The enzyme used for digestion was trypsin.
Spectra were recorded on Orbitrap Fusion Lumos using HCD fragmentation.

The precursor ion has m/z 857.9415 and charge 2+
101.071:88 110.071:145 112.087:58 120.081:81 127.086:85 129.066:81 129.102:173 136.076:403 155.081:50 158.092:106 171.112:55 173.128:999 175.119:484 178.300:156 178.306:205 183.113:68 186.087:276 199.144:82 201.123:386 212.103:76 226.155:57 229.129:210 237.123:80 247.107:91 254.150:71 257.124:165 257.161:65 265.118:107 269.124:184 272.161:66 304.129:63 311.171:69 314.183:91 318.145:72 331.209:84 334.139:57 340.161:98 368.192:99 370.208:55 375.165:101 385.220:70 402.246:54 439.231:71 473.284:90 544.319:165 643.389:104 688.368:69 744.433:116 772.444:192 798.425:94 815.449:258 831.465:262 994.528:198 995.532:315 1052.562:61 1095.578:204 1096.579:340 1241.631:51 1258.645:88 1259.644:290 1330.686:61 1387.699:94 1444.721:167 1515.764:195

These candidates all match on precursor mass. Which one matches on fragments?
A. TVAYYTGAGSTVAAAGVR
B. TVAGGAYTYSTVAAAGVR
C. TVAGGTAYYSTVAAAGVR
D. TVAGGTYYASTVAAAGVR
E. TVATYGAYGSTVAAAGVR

Answer B: TVAGGAYTYSTVAAAGVR. b and y ion matches: 10 for A, 13 for B, 11 for C, 10 for D and 10 for E.

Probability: 0.99
Identified fragments: 101.07 internal AG-28; 112.09 imm R-17; 129.07 internal AG; 136.08 imm Y; 158.09 y1-17; 171.11 internal VA; 173.13 a2; 175.12 y1; 183.11 b2-18; 186.09 internal AGG; 201.12 b2; 237.12 internal YT-28; 247.11 internal YT-18; 254.15 b3-18; 257.12 internal AGGA; 257.16 y2-17; 265.12 internal YT; 272.16 b3; 311.17 b4-18; 314.18 y3-17; 331.21 y3; 368.19 b5-18; 385.22 y4-17; 402.25 y4; 439.23 b6-18; 473.28 y5; 544.32 y6; 643.39 y7; 744.43 y8; 831.47 y9; 994.53 y10; 1095.58 y11; 1258.65 y12